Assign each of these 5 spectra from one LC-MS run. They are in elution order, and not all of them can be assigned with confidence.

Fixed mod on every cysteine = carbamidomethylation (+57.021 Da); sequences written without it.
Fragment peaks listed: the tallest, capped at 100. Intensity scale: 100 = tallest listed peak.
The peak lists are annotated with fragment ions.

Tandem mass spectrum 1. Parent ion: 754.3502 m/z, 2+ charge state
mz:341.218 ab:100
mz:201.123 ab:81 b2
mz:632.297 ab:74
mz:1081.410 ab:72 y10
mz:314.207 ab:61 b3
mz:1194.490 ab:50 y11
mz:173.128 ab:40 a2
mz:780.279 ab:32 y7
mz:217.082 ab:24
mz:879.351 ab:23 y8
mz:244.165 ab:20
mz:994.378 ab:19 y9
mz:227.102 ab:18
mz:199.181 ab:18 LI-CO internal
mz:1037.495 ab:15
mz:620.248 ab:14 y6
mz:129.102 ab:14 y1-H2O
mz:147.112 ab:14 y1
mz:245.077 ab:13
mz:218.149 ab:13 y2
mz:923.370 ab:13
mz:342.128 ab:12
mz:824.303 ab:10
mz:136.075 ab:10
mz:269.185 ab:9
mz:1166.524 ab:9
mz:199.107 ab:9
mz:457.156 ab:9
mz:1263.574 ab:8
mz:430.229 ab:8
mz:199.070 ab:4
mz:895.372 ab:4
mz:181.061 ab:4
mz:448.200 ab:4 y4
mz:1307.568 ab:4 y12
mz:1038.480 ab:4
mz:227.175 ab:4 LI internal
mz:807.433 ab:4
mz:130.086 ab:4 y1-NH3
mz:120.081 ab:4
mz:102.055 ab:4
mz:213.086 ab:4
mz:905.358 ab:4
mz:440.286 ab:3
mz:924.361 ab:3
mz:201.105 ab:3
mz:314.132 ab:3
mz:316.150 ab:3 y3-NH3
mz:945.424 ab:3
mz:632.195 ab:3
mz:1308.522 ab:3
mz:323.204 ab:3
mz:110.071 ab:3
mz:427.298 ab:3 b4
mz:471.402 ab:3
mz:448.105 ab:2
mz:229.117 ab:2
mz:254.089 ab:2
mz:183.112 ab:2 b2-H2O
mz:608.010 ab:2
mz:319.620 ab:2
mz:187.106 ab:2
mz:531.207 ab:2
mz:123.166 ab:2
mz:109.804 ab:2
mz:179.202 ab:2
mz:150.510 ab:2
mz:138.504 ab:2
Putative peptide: SLIISDVCGDDDAK 99%
Chemical formula: C61H102N16O26S
Precursor error: -0.9 ppm
Order not fixed by the main ion series: S1-L2, G9-D10

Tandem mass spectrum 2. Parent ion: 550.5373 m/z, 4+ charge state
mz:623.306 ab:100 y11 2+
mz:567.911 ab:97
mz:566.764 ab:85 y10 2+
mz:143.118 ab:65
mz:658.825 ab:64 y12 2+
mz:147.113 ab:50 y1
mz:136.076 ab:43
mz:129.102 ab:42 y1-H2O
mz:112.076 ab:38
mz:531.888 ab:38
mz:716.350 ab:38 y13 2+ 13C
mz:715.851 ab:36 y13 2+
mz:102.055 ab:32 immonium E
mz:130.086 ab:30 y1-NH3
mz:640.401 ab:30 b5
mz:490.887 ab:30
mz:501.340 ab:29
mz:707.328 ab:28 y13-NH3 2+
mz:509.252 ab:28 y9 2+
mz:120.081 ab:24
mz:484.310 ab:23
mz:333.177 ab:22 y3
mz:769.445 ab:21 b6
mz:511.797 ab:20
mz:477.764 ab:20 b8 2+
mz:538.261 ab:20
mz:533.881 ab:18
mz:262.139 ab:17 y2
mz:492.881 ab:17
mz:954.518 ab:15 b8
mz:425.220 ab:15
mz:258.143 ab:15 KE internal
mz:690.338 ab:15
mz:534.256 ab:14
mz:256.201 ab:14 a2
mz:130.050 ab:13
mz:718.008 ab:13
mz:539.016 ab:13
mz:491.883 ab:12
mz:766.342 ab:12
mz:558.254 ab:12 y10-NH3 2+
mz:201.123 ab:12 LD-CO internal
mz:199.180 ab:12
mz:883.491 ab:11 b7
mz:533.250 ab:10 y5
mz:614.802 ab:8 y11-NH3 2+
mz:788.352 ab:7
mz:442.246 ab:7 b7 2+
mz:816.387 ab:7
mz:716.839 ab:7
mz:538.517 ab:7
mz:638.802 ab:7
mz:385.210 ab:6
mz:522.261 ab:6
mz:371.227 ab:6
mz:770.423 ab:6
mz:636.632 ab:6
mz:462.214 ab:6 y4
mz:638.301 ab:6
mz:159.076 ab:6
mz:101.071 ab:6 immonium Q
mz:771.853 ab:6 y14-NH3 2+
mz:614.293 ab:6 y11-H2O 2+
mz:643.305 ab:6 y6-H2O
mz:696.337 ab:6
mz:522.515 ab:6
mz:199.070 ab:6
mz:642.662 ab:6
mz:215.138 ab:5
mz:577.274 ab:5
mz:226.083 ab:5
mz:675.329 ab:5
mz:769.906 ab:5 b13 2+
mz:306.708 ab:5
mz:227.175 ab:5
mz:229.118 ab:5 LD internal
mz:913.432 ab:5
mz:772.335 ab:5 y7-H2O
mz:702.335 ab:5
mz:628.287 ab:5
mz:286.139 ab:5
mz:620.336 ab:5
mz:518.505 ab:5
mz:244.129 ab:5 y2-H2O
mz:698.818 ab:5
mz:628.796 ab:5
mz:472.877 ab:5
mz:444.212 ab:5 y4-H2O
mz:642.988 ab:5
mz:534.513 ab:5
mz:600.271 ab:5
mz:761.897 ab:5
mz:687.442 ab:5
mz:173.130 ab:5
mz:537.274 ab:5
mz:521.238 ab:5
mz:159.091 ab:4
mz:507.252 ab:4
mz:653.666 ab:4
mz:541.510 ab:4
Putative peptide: [+42.0106]-LKLDKENAIDRAEQAEADK 50%; alternatively [+42.0106]-LKLDKENALDRAEQAEADK 50%
The sequence fits with Ile and with Leu.

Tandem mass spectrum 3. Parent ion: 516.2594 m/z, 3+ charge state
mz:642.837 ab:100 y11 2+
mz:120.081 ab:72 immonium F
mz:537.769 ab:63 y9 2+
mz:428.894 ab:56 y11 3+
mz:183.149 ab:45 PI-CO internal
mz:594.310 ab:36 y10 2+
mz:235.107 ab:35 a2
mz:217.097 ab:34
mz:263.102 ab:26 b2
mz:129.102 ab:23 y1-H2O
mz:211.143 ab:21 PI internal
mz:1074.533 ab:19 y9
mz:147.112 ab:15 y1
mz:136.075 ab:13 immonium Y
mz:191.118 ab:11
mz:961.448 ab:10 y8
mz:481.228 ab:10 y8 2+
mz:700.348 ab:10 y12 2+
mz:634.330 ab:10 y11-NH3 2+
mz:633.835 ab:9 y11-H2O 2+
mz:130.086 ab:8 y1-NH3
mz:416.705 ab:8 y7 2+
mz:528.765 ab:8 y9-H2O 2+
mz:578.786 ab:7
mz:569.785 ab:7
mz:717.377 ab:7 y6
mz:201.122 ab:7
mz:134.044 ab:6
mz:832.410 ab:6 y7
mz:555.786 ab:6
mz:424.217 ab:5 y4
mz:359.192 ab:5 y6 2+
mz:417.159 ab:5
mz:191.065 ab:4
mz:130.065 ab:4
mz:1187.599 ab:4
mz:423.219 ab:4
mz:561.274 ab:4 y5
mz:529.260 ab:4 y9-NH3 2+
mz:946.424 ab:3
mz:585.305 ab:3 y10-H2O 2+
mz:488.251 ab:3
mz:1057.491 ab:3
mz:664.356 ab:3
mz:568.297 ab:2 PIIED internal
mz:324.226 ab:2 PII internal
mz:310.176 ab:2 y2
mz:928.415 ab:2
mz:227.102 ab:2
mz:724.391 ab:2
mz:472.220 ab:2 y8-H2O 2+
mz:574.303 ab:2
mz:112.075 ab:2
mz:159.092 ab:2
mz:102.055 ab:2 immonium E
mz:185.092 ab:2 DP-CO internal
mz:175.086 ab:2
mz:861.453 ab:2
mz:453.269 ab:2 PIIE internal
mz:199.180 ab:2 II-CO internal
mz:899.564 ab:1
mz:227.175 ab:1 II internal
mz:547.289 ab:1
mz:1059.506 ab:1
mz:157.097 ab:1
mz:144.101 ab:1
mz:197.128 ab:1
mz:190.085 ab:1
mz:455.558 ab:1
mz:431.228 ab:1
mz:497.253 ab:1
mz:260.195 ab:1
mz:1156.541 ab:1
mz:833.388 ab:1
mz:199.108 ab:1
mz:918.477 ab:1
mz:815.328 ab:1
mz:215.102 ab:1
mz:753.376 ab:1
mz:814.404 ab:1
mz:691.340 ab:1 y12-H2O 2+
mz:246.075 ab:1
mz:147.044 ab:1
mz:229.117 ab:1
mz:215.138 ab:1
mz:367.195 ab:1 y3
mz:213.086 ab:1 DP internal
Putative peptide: FDPIIEDRHGGYK 99%
Chemical formula: C70H103N19O21
Precursor error: -0.8 ppm
Order not fixed by the main ion series: none

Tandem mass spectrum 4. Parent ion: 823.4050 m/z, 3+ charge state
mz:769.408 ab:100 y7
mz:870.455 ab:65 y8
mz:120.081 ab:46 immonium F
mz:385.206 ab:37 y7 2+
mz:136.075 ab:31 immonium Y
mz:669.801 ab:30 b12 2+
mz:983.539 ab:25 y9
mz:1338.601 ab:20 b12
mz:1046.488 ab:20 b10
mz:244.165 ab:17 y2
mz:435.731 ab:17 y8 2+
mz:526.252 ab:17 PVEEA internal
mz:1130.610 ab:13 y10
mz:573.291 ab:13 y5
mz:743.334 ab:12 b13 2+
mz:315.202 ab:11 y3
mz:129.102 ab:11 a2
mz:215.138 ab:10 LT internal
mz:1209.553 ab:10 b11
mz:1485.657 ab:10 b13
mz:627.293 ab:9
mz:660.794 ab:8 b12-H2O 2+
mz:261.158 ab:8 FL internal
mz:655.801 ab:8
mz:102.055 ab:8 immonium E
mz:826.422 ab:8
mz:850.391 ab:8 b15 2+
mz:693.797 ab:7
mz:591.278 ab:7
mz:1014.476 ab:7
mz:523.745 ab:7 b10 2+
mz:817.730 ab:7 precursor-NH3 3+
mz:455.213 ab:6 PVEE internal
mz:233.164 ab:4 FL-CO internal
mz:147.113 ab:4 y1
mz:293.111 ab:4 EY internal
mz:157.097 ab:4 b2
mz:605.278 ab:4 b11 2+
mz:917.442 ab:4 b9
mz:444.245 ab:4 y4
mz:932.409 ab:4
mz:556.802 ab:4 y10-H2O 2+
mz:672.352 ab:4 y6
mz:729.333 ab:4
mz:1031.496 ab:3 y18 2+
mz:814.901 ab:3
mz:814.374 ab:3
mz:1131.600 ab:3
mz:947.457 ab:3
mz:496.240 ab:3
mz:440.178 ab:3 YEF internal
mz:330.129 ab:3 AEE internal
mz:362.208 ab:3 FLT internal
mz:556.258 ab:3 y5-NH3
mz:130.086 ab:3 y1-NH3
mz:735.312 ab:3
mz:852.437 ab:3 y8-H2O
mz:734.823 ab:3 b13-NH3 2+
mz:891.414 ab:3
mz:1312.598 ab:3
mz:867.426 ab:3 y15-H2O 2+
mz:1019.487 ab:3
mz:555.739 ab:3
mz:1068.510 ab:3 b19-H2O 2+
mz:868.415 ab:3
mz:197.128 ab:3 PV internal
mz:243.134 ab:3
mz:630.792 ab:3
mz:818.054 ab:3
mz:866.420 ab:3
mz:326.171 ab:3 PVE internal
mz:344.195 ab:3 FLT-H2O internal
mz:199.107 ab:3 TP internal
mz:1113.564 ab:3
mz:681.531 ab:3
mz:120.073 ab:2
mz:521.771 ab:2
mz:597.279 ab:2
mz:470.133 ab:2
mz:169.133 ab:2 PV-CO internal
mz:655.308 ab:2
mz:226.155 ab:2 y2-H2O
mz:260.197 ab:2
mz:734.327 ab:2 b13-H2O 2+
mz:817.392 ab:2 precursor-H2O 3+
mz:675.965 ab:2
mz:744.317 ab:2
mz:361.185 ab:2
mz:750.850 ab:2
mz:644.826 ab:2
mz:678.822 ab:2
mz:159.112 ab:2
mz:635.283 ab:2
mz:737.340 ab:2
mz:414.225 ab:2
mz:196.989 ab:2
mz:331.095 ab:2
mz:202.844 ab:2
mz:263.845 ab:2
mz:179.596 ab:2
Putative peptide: VGSYGPRAEEYEFLTPVEEAPK 99%
Chemical formula: C112H166N26O37
Precursor error: +1.0 ppm
Order not fixed by the main ion series: V1-G2, S3-Y4, G5-E9

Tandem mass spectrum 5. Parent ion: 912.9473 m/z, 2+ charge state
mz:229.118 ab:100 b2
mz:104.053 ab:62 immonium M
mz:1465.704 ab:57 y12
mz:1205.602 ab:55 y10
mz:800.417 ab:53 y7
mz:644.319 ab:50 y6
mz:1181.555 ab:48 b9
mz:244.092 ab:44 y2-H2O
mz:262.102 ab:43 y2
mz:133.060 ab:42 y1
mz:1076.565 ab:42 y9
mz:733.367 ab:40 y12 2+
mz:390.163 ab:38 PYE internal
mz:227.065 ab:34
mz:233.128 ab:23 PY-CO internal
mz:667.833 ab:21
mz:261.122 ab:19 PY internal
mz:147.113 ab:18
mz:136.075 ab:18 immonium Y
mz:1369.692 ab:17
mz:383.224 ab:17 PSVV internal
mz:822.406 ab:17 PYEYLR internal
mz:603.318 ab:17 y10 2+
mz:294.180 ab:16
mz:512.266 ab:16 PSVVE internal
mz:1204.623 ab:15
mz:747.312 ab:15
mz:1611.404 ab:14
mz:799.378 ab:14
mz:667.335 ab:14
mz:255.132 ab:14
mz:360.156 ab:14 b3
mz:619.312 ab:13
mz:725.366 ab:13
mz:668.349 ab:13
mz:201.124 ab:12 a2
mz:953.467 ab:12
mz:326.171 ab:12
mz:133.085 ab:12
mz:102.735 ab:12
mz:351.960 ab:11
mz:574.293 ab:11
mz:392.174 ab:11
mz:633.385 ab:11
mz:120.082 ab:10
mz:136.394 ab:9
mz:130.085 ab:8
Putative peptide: LDMPYEYLRPSVVEN 99%
Chemical formula: C82H125N19O26S
Precursor error: +2.0 ppm
Order not fixed by the main ion series: L1-D2, P4-Y5, Y7-L8, P10-V13

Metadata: The material is from Homo sapiens. Precursor fragmentation: HCD.